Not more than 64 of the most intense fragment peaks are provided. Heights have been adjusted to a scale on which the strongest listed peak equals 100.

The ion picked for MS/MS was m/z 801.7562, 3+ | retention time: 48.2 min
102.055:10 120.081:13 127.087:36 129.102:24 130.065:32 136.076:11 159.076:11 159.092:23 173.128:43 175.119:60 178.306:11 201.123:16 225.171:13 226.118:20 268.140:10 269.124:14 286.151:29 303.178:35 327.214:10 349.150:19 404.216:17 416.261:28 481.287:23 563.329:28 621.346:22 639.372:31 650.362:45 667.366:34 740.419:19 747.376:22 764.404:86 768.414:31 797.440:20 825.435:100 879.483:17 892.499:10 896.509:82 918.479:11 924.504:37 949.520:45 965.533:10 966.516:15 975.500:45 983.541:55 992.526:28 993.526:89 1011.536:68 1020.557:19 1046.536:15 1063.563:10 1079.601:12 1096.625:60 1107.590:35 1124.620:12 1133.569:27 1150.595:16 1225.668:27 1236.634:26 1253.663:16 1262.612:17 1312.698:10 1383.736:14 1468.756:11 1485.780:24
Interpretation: RLGPGWTGVSIESAGK(carb)NSFIQR 0.90
Modifications: carbamylation on K16; Monoisotopic mass: 2402.2455 Da; Mass error: +0.5 ppm; Explained intensity: 82%; Bonds covered: 18 of 21; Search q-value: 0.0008; Protein match: DnaJ homolog subfamily C member 10 (O3P69_013691, A0AAW0SR35); Position in protein: 144-165; Protein's organism: Scylla paramamosain
Ion assignments:
- 175.119: y1
- 303.178: y2
- 416.261: y3
- 563.329: y4
- 650.362: y5
- 764.404: y6
- 992.526: y8
- 1063.563: y9
- 1150.595: y10
- 327.214: b3
- 481.287: b5
- 667.366: b6
- 768.414: b7
- 825.435: b8
- 924.504: b9
- 1011.536: b10
- 1124.620: b11
- 1253.663: b12
- 1468.756: b15
- 286.151: y2-NH3
- 747.376: y6-NH3
- 918.479: y7-NH3
- 975.500: y8-NH3
- 1046.536: y9-NH3
- 1133.569: y10-NH3
- 1262.612: y11-NH3
- 127.087: b2-NH3^2
- 404.216: b8-H2O^2
- 993.526: b10-H2O
- 1107.590: b11-NH3
- 1236.634: b12-NH3
- 639.372: a6
- 740.419: a7
- 797.440: a8
- 896.509: a9
- 983.541: a10
- 1096.625: a11
- 1225.668: a12
- 159.076: int(TG)
- 173.128: int(SI-CO)
- 201.123: int(SI)
- 349.150: int(NSF)
- 102.055: immonium E
- 120.081: immonium F
- 159.092: immonium W

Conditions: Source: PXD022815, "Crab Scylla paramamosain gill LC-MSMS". Organism of origin: Scylla paramamosain. Peptides were generated by digestion with trypsin. The instrument was Orbitrap Fusion Lumos, and the fragmentation method was HCD.